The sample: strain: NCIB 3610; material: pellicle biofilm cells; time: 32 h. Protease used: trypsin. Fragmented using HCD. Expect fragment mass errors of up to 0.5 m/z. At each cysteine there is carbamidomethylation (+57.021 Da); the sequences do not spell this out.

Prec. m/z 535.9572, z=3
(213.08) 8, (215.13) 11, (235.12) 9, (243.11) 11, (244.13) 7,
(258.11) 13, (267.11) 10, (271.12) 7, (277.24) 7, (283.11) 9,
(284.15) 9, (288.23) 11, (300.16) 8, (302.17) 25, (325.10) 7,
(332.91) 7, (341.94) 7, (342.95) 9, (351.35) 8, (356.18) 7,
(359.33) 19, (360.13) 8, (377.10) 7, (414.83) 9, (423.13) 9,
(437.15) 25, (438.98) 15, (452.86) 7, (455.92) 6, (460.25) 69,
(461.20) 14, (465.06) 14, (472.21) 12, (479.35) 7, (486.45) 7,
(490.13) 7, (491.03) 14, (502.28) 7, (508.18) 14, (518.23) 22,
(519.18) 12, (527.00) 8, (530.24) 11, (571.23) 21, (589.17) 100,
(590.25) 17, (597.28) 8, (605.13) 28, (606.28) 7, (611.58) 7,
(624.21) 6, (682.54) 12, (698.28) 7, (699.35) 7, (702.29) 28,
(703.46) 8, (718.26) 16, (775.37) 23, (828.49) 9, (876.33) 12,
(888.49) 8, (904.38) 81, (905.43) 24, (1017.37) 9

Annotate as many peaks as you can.
288.23	y2
460.25	y4
589.17	y5
702.29	y6
888.49	y8
377.10	b3
605.13	b5
718.26	b6
775.37	b7
904.38	b8
452.86	b8²⁺
1017.37	b9
624.21	b11²⁺
271.12	y2-NH3
571.23	y5-H2O
461.20	y4+i
590.25	y5+i
703.46	y6+i
905.43	b8+i

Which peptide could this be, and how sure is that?
* GYRVELGEIETALR (99%)